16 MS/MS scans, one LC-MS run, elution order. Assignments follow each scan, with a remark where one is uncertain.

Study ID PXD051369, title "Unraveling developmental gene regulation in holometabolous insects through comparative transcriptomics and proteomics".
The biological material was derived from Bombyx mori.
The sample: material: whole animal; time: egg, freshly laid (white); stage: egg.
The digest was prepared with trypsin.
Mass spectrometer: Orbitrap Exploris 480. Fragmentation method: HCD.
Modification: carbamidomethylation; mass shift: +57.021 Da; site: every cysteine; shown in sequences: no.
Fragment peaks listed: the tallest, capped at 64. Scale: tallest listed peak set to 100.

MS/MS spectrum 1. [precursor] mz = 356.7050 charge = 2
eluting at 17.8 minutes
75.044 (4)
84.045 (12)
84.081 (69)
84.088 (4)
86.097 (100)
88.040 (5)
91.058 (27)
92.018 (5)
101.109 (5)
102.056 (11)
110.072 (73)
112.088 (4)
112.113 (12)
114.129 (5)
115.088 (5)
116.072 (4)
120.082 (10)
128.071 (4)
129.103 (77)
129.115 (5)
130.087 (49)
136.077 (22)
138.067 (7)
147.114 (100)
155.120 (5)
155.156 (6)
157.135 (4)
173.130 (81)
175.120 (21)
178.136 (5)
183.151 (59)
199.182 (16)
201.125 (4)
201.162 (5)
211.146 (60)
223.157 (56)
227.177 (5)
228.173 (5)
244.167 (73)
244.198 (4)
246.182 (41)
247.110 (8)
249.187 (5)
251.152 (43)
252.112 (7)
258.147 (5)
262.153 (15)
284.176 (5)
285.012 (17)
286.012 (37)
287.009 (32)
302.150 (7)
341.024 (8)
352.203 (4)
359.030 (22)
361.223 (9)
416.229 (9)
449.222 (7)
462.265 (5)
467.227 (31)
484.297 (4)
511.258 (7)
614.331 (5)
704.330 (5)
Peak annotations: none
Plausible peptides: no confident match

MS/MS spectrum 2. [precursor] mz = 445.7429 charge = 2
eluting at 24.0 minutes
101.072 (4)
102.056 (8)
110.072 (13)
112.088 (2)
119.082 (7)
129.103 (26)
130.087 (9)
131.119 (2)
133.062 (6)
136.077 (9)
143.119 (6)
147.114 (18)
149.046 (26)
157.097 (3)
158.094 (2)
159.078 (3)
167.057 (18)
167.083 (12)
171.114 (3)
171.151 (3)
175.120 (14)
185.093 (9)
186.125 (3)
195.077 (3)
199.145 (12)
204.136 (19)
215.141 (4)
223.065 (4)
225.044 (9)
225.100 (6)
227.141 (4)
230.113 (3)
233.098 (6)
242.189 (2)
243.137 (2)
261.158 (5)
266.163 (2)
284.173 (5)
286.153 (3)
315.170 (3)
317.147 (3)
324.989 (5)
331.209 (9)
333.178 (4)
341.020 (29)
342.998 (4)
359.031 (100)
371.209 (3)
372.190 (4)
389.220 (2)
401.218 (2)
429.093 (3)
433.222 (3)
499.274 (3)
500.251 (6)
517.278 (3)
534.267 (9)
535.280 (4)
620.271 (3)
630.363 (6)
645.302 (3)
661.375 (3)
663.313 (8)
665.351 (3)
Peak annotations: none
Plausible peptides: no confident match

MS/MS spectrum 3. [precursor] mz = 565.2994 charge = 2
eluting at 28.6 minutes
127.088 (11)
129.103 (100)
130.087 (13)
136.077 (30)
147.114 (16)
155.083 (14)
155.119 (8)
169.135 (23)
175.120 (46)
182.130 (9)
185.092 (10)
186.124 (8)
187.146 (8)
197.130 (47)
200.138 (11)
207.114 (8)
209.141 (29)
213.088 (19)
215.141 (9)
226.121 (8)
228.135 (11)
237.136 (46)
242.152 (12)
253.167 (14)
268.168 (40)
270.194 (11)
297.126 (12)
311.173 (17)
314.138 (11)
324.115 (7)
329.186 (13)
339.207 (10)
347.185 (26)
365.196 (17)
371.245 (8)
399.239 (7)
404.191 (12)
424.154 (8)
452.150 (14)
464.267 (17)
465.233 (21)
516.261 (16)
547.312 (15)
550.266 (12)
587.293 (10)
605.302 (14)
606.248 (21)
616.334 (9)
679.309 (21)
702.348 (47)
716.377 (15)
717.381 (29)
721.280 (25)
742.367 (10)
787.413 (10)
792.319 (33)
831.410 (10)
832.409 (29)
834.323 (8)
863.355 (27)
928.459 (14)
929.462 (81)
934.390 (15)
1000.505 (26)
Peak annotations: 147.114 = y1 +K, 702.348 = y6, 215.141 = b2 +LT, 329.186 = b3 +N, 129.103 = y1-H2O, 130.087 = y1-NH3, 197.130 = b2-H2O, 311.173 = b3-H2O, 187.146 = a2
Plausible peptides: {"LTNVPSNEQK": 0.60}

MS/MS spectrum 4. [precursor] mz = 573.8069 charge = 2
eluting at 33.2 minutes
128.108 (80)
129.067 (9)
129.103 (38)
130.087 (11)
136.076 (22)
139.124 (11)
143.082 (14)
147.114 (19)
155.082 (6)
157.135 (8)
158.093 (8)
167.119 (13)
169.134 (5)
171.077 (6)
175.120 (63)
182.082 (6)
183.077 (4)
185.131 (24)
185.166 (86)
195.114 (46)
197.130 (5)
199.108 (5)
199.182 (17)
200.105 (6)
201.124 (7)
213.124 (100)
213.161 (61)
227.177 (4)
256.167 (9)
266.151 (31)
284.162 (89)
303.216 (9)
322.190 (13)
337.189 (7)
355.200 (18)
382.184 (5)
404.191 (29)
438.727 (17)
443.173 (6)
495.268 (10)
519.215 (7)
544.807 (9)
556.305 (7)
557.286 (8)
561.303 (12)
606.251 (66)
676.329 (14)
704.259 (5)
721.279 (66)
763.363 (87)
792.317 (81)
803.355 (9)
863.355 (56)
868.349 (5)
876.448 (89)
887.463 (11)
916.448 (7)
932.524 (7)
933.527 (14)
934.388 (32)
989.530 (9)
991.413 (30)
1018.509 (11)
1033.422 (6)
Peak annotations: 175.120 = y1 +R, 887.463 = y8, 1018.509 = y9 +M, 158.093 = y1-NH3
Plausible peptides: {"KMEEAVAVNR": 0.45}

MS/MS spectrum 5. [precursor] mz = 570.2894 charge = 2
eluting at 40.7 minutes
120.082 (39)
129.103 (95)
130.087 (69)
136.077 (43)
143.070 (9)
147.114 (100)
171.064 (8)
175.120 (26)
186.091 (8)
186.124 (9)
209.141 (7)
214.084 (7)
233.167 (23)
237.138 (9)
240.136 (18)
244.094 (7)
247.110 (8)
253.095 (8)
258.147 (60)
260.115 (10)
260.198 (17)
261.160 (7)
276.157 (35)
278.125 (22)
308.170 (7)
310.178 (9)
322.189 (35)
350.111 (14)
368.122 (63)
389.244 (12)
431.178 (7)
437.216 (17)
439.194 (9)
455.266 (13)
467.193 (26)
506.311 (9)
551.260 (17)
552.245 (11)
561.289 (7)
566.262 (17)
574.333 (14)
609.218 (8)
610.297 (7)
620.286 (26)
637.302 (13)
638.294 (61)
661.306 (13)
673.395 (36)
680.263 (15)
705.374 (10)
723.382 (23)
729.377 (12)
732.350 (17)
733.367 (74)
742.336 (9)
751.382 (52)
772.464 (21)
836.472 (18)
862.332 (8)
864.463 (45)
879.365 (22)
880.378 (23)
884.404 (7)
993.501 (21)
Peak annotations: none
Plausible peptides: no reliable match

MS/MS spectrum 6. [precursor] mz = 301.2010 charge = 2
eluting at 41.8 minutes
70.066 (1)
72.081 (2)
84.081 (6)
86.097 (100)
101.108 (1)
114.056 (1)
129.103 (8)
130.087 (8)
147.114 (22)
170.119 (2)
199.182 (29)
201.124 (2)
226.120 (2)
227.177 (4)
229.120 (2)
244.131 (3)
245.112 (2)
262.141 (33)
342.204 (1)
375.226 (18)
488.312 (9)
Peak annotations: none
Plausible peptides: no confident match

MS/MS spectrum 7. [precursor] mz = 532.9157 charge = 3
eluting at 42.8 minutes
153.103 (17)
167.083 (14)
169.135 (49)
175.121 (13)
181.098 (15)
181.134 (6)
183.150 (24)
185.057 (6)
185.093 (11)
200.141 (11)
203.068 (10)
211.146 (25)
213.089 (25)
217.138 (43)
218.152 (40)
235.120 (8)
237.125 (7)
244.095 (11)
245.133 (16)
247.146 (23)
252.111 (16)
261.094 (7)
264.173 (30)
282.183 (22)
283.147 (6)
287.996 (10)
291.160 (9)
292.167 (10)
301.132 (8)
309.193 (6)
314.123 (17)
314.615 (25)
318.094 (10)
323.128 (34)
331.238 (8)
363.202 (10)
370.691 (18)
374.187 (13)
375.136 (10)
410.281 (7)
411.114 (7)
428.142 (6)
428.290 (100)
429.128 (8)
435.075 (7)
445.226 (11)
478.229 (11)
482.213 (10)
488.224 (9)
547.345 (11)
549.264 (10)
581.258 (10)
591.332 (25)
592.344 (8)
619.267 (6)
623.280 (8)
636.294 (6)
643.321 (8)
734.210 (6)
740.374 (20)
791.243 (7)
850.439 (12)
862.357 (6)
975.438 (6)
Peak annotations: none
Plausible peptides: no confident match

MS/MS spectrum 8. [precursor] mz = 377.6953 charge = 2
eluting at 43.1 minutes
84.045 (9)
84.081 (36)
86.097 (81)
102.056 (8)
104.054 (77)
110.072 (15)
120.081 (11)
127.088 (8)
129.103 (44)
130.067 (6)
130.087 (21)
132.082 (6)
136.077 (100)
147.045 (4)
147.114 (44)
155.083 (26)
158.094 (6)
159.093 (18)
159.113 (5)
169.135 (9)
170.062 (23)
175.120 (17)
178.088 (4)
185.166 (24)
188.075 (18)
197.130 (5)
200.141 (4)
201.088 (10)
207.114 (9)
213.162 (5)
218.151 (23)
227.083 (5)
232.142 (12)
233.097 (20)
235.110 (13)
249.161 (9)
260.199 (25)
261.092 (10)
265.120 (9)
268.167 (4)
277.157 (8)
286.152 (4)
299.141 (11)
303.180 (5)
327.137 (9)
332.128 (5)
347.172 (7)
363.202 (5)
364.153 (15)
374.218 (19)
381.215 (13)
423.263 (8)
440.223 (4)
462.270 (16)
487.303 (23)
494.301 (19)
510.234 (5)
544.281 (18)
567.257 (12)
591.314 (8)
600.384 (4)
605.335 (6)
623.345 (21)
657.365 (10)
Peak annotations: none
Plausible peptides: no peptide assigned

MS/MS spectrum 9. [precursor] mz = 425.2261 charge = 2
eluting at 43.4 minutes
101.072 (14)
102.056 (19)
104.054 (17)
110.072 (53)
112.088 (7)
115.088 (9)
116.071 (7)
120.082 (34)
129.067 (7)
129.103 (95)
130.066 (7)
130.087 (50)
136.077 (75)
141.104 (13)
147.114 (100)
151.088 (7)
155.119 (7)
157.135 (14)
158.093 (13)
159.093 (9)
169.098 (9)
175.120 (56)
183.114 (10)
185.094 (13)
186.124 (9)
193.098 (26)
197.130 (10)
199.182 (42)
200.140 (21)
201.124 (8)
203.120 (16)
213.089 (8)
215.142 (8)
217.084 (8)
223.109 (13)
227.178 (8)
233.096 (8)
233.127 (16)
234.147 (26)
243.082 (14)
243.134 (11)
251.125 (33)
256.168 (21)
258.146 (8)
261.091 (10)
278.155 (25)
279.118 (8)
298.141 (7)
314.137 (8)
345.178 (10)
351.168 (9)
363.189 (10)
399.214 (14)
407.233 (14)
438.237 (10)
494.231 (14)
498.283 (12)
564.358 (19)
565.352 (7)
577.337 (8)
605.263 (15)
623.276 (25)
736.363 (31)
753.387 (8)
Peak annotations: 147.114 = y1 +K, 234.147 = y2 +S, 363.189 = y3 +E, 494.231 = y4 +M, 623.276 = y5 +E, 736.363 = y6 +L, 227.178 = b2 +IL, 129.103 = y1-H2O, 130.087 = y1-NH3, 345.178 = y3-H2O, 605.263 = y5-H2O, 199.182 = a2, 102.056 = imm(E), 104.054 = imm(M)
Plausible peptides: {"ILEMESK": 0.95}
Formula: C36H64N8O13S
Bond coverage: 6 of 6

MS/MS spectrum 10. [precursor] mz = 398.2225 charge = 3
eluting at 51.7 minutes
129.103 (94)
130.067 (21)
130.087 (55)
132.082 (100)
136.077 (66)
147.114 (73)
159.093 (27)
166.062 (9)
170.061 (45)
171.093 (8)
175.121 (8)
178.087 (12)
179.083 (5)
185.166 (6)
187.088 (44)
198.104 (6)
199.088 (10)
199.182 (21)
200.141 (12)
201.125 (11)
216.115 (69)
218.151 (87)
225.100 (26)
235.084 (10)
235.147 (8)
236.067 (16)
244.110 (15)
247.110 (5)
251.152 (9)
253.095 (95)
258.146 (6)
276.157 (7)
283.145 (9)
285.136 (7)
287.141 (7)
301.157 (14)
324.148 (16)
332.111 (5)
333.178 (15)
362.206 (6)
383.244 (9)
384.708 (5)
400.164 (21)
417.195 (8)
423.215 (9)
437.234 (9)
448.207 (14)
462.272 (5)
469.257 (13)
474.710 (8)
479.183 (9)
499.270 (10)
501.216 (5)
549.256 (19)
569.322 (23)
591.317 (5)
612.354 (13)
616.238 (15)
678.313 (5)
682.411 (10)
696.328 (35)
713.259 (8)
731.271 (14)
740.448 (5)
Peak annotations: none
Plausible peptides: not identified

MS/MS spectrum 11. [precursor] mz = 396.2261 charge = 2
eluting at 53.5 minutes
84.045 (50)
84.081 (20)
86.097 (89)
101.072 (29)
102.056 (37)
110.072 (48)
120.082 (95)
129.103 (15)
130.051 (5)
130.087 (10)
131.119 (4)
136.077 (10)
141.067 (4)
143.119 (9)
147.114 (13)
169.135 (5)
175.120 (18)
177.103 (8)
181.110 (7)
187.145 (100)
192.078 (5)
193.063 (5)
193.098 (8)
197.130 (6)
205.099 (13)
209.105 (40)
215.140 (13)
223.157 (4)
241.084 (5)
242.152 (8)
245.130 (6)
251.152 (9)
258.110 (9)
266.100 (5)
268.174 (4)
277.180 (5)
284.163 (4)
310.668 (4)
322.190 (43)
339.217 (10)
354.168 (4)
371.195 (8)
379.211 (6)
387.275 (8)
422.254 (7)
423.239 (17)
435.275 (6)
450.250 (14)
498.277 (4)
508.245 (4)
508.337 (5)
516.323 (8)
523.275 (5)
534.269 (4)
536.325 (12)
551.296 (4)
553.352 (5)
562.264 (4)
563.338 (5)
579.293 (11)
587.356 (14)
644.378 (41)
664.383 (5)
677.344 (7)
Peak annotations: 175.120 = y1 +R, 387.275 = y3 +IV, 516.323 = y4 +E, 587.356 = y5 +A, 644.378 = y6 +G, 205.099 = b2 +FG, 177.103 = a2, 258.110 = int GAE, 371.195 = int GAEI, 84.045 = imm(E-H2O), 86.097 = imm(L/I), 102.056 = imm(E), 120.082 = imm(F)
Plausible peptides: {"FGAEIVR": 0.80}

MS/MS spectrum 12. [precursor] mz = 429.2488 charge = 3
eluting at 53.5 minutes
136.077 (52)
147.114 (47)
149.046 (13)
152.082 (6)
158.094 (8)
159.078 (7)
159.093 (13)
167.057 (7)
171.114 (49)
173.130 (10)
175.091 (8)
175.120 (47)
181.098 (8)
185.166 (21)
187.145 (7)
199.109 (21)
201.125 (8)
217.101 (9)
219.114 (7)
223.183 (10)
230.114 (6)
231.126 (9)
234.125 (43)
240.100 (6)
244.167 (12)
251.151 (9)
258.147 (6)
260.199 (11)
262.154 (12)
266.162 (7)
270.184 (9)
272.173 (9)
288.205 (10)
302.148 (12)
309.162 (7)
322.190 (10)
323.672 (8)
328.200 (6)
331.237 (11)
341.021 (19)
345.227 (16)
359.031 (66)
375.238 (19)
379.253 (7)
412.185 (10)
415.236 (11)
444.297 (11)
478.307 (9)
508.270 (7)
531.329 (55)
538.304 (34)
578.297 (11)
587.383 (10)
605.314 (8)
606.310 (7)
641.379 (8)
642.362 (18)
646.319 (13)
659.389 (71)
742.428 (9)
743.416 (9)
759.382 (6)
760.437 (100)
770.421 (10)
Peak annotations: 147.114 = y1 +K, 260.199 = y2 +L, 331.237 = y3 +A, 478.307 = y4 +F, 266.162 = b2 +KH
Plausible peptides: {"KHILNDSFALK": 0.50}

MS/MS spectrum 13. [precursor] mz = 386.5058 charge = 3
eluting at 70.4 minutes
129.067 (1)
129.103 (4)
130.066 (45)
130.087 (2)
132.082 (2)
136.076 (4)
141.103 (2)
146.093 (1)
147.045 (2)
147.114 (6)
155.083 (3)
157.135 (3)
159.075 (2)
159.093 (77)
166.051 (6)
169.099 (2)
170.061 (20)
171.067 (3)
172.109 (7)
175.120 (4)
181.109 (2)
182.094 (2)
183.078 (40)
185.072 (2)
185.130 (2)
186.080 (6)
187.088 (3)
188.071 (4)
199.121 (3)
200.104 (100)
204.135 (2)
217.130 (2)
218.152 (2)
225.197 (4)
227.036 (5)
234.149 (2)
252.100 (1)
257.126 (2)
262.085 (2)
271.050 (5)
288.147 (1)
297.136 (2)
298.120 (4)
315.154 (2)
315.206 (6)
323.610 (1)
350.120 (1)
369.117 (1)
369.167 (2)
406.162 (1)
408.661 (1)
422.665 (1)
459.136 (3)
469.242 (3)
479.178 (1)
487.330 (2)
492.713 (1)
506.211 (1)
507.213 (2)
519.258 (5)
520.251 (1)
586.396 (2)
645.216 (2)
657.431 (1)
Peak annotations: none
Plausible peptides: no confident match

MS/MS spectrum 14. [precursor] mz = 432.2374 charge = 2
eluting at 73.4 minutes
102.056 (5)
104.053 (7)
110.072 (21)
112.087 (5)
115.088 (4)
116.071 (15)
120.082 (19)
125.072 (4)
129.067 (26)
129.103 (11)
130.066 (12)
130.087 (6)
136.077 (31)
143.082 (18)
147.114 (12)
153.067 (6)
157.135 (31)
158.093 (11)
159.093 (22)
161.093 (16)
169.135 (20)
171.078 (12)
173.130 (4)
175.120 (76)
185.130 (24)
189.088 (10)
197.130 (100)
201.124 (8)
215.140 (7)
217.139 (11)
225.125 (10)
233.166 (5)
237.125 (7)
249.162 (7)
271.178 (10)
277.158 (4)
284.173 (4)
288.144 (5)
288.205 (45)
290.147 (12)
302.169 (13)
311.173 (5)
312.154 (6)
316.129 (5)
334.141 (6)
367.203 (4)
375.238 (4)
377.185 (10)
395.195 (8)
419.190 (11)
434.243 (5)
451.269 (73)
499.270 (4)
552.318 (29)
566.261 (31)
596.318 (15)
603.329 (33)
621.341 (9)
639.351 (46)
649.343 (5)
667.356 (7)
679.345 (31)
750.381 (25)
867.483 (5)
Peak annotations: 175.120 = y1 +R, 290.147 = y2 +D, 419.190 = y3 +E, 566.261 = y4 +F, 679.345 = y5 +L, 750.381 = y6 +A, 185.130 = b2 +LA, 158.093 = y1-NH3, 157.135 = a2, 102.056 = imm(E), 112.087 = imm(R-NH3), 120.082 = imm(F)
Plausible peptides: {"LALFEDR": 0.95}
Formula: C39H62N10O12
Bond coverage: 6 of 6

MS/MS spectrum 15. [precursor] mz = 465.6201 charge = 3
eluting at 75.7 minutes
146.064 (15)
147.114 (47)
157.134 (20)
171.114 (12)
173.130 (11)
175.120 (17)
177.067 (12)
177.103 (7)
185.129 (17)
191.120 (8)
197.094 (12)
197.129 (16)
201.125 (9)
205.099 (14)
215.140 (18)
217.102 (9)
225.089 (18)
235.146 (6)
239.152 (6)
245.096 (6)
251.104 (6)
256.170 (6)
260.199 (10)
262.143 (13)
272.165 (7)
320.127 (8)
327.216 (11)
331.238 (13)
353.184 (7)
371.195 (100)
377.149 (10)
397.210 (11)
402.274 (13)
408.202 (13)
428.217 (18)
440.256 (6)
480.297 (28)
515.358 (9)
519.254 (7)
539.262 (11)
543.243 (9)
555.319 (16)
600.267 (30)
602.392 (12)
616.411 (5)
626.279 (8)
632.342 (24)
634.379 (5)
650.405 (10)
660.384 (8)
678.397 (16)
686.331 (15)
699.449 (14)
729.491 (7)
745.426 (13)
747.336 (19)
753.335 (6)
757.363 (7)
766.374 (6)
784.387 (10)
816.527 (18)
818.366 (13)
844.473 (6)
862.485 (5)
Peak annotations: 147.114 = y1 +K, 260.199 = y2 +L, 331.238 = y3 +A, 402.274 = y4 +A, 515.358 = y5 +L, 602.392 = y6 +S, 699.449 = y7 +P, 480.297 = b4-H2O, 678.397 = b6-H2O, 862.485 = b8-H2O, 215.140 = a2, 440.256 = int PSLAA
Plausible peptides: {"ELVRPTPSLAALK": 0.99}
Formula: C63H111N17O18
Bond coverage: 7 of 12

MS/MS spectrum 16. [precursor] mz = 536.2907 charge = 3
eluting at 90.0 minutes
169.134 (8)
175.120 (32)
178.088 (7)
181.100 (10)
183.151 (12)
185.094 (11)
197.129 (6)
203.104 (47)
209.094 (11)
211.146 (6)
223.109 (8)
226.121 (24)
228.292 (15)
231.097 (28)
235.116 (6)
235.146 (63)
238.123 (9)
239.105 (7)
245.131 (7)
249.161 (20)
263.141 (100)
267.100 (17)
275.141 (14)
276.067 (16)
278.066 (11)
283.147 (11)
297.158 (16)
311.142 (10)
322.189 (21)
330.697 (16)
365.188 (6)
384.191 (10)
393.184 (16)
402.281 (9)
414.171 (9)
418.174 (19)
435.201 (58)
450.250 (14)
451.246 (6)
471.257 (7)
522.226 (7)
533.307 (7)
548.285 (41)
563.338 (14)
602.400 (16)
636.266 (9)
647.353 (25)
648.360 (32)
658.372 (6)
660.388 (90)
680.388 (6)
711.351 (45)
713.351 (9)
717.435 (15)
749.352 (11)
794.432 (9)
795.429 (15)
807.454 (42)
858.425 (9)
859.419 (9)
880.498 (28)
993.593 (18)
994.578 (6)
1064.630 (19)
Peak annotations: 175.120 = y1 +R, 402.281 = y3 +VK, 602.400 = y5 +SL, 717.435 = y6 +D, 880.498 = y7 +Y, 993.593 = y8 +I, 1064.630 = y9 +A, 231.097 = b2 +TE, 203.104 = a2
Plausible peptides: {"TESPQAIYDSLVKR": 0.85}
Formula: C70H115N19O24
Bond coverage: 8 of 13